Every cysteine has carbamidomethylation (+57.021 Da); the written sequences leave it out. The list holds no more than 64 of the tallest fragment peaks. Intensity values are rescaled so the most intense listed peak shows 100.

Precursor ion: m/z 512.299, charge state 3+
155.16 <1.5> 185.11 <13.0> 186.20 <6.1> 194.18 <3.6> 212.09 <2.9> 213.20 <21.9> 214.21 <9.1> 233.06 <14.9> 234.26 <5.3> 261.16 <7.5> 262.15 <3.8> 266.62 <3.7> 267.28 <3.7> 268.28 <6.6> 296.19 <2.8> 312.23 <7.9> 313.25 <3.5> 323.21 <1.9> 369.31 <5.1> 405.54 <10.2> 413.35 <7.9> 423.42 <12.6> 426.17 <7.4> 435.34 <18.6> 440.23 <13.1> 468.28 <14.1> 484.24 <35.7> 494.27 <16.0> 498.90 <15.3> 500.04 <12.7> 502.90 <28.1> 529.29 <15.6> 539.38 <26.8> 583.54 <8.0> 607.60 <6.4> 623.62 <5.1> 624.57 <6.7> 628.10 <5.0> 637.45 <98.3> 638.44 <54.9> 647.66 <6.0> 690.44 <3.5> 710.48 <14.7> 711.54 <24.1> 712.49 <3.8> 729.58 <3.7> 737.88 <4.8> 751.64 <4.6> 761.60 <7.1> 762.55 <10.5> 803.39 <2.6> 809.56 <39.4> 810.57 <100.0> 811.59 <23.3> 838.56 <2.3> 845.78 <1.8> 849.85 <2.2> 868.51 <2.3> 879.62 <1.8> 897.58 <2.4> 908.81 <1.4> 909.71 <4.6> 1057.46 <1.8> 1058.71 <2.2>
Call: GK[+8.0142]ELFNSLVAVVDK[+8.0142] (0.99)
Modifications: a heavy SILAC label on K2 and a heavy SILAC label on K14; Chemical formula: C57[13C]12H115N13[15N]4O21; Calculated mass: 1533.8737 Da; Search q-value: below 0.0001; Organism: Staphylococcus aureus; Measured neutral mass: 1533.875 Da
Ions assigned: y1 at 155.16, y3 at 369.31, y3 2+ at 185.11, y4 at 468.28, y5 at 539.38, y7 at 751.64, y8 at 838.56, b2 at 194.18, b3 at 323.21, b5 at 583.54, b8 at 897.58, b9 2+ at 498.90, b8-H2O 2+ at 440.23

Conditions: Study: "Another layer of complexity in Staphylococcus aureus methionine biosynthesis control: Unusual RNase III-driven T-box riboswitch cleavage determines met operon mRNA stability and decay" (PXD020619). The sample originates from Staphylococcus aureus subsp. aureus str. Newman. The sample: strain: Newman; material: cells; medium: chemically defined medium without methionine; treatment: methionine addition after methionine deprivation; dose: 10 mM methionine. The proteins underwent trypsin digestion. Fragment masses are of low resolution, good to about 0.5 m/z.